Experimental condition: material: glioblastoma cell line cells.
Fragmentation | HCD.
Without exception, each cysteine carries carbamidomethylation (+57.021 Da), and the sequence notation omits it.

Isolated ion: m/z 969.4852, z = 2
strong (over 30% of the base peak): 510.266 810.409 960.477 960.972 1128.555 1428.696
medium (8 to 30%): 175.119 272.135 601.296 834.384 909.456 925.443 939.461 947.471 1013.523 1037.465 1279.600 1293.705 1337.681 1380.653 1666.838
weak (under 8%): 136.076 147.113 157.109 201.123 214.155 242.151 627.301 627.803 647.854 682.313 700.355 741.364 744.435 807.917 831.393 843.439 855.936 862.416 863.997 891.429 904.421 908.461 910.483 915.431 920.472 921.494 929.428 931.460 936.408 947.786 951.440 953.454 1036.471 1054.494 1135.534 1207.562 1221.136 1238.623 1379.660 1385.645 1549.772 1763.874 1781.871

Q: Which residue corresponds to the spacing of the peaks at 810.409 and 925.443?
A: Gap of 115.034 observed, consistent with residue mass 115.027 for aspartate (D).

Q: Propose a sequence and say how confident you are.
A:
1. RDTVEVALEDKGDSTFR | 99%

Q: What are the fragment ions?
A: y1+ 175.119, y4+ 510.266, y6+ 682.313, y7+ 810.409, y8+ 925.443, y9+ 1054.494, y11+ 1238.623, y12+ 1337.681, y15+ 1666.838, y16+ 1781.871, y16++ 891.429, b2+ 272.135, b5+ 601.296, b6+ 700.355, b9+ 1013.523, b10+ 1128.555, b13+ 1428.696, b16+ 1763.874, y1-H2O+ 157.109, y9-H2O+ 1036.471, y9-NH3+ 1037.465, precursor-H2O++ 960.477, precursor-NH3++ 960.972, int(TV) 201.123